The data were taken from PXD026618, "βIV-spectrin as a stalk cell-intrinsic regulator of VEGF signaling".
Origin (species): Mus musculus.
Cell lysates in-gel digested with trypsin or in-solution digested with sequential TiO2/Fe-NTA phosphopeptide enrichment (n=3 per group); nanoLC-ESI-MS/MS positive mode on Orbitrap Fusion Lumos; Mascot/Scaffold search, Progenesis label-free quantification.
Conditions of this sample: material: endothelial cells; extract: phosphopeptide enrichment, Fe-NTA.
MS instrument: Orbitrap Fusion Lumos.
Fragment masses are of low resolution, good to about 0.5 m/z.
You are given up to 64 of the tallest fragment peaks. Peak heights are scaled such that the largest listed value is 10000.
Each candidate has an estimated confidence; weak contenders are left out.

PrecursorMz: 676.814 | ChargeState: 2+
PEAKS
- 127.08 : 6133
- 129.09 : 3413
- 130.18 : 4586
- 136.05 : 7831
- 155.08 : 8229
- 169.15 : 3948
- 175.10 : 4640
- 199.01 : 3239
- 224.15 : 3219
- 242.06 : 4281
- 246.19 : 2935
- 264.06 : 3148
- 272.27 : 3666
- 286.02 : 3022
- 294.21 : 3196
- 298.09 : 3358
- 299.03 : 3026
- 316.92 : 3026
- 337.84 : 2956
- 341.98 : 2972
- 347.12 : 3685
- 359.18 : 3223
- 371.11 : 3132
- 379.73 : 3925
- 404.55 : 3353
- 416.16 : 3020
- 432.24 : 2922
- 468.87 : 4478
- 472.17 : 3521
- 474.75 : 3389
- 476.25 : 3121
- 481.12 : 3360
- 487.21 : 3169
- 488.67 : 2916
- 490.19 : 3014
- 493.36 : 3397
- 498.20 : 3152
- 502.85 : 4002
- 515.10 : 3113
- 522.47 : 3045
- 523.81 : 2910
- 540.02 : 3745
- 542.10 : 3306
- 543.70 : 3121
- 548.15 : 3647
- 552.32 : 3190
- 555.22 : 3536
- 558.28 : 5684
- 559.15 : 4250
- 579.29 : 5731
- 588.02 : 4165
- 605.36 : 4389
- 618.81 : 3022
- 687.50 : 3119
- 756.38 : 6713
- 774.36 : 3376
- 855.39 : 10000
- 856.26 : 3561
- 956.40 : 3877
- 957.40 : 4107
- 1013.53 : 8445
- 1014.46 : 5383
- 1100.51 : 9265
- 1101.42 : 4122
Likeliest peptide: GPSGTVS[+79.9663]EAQLAR (confidence 70%) / GPSGT[+79.9663]VSEAQLAR (confidence 25%)
Localization is not certain.
Precursor neutral mass: 1351.613 Da
Peak annotations for the first candidate:
a2	127.08
b2	155.08
y1	175.10
b3	242.06
y2	246.19
y3	359.18
y4	487.21
y5	558.28
y6	687.50
y7-H3PO4	756.38
y8-H3PO4	855.39
y8-H3PO4 isotope	856.26
y9-H3PO4	956.40
y10-H3PO4	1013.53
y10-H3PO4 isotope	1014.46
y11-H3PO4	1100.51
y11-H3PO4 isotope	1101.42